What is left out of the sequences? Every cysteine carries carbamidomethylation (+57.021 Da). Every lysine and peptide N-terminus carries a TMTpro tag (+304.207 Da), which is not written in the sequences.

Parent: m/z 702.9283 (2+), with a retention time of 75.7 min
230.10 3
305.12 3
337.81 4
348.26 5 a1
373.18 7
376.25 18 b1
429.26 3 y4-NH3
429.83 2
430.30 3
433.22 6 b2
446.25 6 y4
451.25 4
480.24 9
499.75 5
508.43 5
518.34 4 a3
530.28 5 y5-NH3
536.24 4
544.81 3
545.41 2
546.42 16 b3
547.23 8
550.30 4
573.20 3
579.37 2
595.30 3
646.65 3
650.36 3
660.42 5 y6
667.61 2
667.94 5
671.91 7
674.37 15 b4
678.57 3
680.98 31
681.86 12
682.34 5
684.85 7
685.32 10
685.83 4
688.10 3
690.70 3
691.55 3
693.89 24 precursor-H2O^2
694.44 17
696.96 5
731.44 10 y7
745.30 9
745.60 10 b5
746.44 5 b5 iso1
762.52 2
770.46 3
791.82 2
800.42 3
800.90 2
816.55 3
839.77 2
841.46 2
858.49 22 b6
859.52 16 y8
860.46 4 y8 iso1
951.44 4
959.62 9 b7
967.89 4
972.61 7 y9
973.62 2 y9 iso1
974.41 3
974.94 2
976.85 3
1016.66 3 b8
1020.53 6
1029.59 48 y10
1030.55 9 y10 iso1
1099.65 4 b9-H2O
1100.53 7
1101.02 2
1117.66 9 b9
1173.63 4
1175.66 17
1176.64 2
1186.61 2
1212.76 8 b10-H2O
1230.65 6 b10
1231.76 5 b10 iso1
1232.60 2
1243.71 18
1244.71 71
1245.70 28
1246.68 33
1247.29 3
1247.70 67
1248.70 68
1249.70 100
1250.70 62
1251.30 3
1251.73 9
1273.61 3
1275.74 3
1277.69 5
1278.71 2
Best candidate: AGLQALTGTLR - confident
Chemical formula: C55[13C]7H110N16[15N]2O18; Theoretical neutral mass: 1403.8421 Da; Precursor error: -0.0 ppm; Matched intensity: 27%; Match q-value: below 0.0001

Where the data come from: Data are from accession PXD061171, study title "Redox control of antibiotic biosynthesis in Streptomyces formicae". The sample is from Streptomyces formicae. Recorded for this sample: material: whole-cell biomass; medium: SFM agar; time: 5 days growth. enzyme=trypsin. The instrument was Orbitrap Eclipse, and the fragmentation method was CID. Fragment tolerance: 0.5 m/z.